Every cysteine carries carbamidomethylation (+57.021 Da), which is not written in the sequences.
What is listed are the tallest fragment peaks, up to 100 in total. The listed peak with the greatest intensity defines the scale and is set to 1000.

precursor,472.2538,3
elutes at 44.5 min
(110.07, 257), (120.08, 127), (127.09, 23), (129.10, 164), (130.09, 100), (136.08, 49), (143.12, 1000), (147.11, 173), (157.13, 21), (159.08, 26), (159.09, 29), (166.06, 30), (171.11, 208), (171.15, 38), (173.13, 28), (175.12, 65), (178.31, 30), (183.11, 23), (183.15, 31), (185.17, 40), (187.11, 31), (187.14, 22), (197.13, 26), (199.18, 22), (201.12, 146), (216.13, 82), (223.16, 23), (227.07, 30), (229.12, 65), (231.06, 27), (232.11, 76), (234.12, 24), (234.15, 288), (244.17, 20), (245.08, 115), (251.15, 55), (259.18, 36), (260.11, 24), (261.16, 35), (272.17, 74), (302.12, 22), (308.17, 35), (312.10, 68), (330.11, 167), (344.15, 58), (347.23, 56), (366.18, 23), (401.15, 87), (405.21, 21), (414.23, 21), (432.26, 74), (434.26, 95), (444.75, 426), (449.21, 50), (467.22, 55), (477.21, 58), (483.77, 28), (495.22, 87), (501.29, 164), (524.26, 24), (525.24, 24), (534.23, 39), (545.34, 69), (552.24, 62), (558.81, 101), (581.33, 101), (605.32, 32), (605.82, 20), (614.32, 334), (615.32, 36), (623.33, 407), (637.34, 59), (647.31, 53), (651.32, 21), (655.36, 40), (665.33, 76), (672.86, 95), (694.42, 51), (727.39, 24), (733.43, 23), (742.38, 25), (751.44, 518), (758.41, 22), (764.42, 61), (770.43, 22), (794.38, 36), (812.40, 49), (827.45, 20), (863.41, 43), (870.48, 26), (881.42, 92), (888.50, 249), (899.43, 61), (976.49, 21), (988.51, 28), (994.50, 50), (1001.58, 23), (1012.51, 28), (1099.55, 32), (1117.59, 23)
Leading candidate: none found
Precursor neutral mass: 1413.740 Da

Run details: Proteins were subjected to digestion with trypsin. Spectra from Orbitrap Fusion Lumos, fragmentation method HCD.